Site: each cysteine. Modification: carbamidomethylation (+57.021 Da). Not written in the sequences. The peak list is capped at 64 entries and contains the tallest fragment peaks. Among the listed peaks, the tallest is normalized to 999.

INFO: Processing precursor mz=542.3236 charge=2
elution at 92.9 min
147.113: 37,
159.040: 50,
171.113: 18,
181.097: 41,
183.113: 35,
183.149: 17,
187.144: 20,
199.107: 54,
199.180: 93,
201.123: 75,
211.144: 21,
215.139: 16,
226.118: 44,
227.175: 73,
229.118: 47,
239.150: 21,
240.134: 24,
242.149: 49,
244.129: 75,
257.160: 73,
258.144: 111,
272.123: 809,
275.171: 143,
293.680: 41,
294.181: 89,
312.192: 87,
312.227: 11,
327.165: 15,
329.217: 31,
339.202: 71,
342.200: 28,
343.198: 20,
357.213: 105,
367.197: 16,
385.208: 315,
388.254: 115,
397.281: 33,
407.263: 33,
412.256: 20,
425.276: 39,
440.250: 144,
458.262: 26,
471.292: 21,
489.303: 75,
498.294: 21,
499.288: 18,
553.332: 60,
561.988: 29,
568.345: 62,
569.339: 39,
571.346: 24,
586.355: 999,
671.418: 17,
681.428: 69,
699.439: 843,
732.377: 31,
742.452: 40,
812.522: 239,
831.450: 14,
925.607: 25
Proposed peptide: [Carbamyl]-DLILPTIQK, confident
Molecular formula: C49H86N12O15
Theoretical neutral mass: 1082.6336 Da
Precursor mass error: -0.8 ppm
Intensity explained: 86%
Protein: Stalled ribosome sensor GCN1 (GCN1, Q92616)
Residues: 260-268
Protein's organism: Homo sapiens
Fragment matches:
y1+	147.113
b1+	159.040
internal PT-CO	171.113
internal PT-H2O	181.097
internal LP-CO	183.149
internal TI-CO	187.144
internal PT	199.107
internal LI-CO	199.180
internal LP	211.144
internal TI	215.139
internal LI	227.175
internal IQ	242.149
a2+	244.129
y2-H2O+	257.160
y2-NH3+	258.144
b2+	272.123
y2+	275.171
y5++	293.680
internal LPT-H2O	294.181
internal LPT	312.192
internal TIQ	343.198
a3+	357.213
b3-H2O+	367.197
b3+	385.208
y3+	388.254
internal ILPT	425.276
internal PTIQ	440.250
y4-H2O+	471.292
y4+	489.303
b4+	498.294
y5-H2O+	568.345
y5+	586.355
y6-H2O+	681.428
y6+	699.439
y7+	812.522
y8+	925.607

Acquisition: Derived from Homo sapiens. Conditions of this sample: strain: NB4; material: cells; medium: RPMI-1640; method: label-free nanoLC-MS/MS, Q Exactive, Top10 HCD. Protein cleavage by trypsin. Spectra were acquired by HCD fragmentation.